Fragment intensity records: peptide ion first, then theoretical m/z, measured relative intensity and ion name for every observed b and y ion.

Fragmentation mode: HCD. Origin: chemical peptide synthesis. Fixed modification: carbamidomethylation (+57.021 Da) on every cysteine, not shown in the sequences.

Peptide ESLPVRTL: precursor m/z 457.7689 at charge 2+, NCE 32
132.102 70 y1
217.082 490 b2
233.150 70 y2
293.190 220 y5²⁺
330.166 20 b3
349.732 20 y6²⁺
389.251 40 y3
488.319 150 y4
585.372 999 y5
698.456 220 y6

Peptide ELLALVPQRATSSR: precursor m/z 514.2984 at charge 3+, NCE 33
175.119 70 y1
243.134 160 b2
356.218 30 b3
427.255 10 b4
451.744 589 y8²⁺
501.278 430 y9²⁺
521.268 20 y5
557.820 719 y10²⁺
593.339 999 y11²⁺
649.881 759 y12²⁺
706.423 20 y13²⁺
902.480 20 y8

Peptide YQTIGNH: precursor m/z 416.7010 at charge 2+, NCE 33
156.077 999 y1
220.616 20 y4²⁺
270.120 210 y2
292.129 300 b2
327.141 779 y3
393.177 50 b3
440.225 330 y4
541.273 579 y5
669.331 70 y6

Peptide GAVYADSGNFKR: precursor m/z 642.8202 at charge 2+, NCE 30
129.066 30 b2
175.119 80 y1
228.134 490 b3
391.198 80 b4
412.206 20 y7²⁺
447.725 40 y8²⁺
462.235 50 b5
529.257 240 y9²⁺
564.325 60 y4
577.262 20 b6
578.791 90 y10²⁺
614.309 20 y11²⁺
621.347 210 y5
708.379 539 y6
823.406 809 y7
894.443 999 y8
1057.506 739 y9
1156.575 40 y10

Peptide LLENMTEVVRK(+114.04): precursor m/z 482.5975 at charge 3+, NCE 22
131.081 40 y1²⁺
227.175 490 b2
258.666 30 y3²⁺
261.156 140 y1
308.200 100 y4²⁺
356.218 60 b3
372.722 40 y5²⁺
417.257 150 y2
423.246 120 y6²⁺
470.261 90 b4
488.766 60 y7²⁺
516.325 390 y3
545.787 200 y8²⁺
593.318 90 b10²⁺
601.301 440 b5
610.309 999 y9²⁺
615.394 340 y4
666.851 629 y10²⁺
744.436 330 y5
831.392 90 b7
845.484 250 y6
976.524 80 y7

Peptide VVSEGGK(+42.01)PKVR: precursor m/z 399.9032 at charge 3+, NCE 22
199.144 100 b2
392.245 120 y7²⁺
456.767 50 y8²⁺
499.335 50 y4
500.283 999 y9²⁺
549.817 150 y10²⁺
783.484 30 y7

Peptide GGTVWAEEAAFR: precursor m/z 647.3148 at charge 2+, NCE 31
175.119 150 y1
216.098 310 b3
315.166 120 b4
322.187 70 y2
393.224 80 y3
464.262 180 y4
490.235 40 y8²⁺
501.246 80 b5
539.769 20 y9²⁺
572.283 30 b6
593.304 200 y5
722.347 380 y6
793.384 769 y7
979.463 999 y8
1078.532 40 y9

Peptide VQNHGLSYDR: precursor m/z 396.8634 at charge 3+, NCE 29
175.119 520 y1
228.134 62 b2
240.122 42 b4²⁺
268.632 42 b5²⁺
270.624 10 y4²⁺
290.146 104 y2
424.206 500 y7²⁺
453.209 187 y3
481.228 135 y8²⁺
536.258 479 b5
540.241 728 y4
545.257 62 y9²⁺
653.325 250 y5
710.347 999 y6
847.406 208 y7